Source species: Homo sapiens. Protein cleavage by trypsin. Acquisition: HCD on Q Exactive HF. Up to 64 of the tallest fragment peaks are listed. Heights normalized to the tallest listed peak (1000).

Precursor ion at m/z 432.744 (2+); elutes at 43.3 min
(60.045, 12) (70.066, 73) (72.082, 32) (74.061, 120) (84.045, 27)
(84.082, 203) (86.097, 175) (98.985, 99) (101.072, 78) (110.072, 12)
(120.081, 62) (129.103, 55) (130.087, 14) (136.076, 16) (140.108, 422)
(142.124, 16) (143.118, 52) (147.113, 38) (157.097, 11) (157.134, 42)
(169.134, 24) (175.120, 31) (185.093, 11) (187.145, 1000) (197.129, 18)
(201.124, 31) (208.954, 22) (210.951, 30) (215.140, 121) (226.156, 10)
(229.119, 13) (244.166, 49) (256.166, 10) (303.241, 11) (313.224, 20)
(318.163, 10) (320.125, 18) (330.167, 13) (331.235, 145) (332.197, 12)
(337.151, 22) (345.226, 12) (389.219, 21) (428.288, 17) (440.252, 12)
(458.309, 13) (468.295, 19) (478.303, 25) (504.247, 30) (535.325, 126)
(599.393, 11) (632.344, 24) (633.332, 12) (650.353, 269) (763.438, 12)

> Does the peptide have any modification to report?
Modified: yes (propionylation on K6).

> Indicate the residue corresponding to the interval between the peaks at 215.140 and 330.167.
Gap: 115.027 | Match: aspartate (D) | Residue mass: 115.027

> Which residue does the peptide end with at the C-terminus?
Lysine, symbol K.

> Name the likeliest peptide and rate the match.
TLDGFK(prop)K, probability 90%

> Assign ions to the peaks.
74.06: a1 | 84.08: imm. K-NH3 | 86.10: imm. L/I | 120.08: imm. F | 129.10: y1-H2O | 130.09: y1-NH3 | 147.11: y1 | 187.15: a2 | 197.13: b2-H2O | 201.12: internal-LD-CO | 215.14: b2 | 229.12: internal-LD | 313.22: y2-H2O | 320.13: internal-DGF | 330.17: b3 | 331.24: y2 | 332.20: internal-FK(prop) | 389.22: internal-GFK(prop) | 478.30: y3 | 504.25: internal-DGFK(prop) | 535.33: y4 | 632.34: y5-H2O | 633.33: y5-NH3 | 650.35: y5 | 763.44: y6

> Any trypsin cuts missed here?
Zero missed sites.

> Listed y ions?
y1, y2, y3, y4, y5 and y6.

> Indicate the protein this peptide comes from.
Protein disulfide-isomerase (P4HB, P07237), residues 462 to 468.

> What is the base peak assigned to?
You are looking at a2 at m/z 187.145, which corresponds to the first 2 residues (TL), charge 1+, minus CO.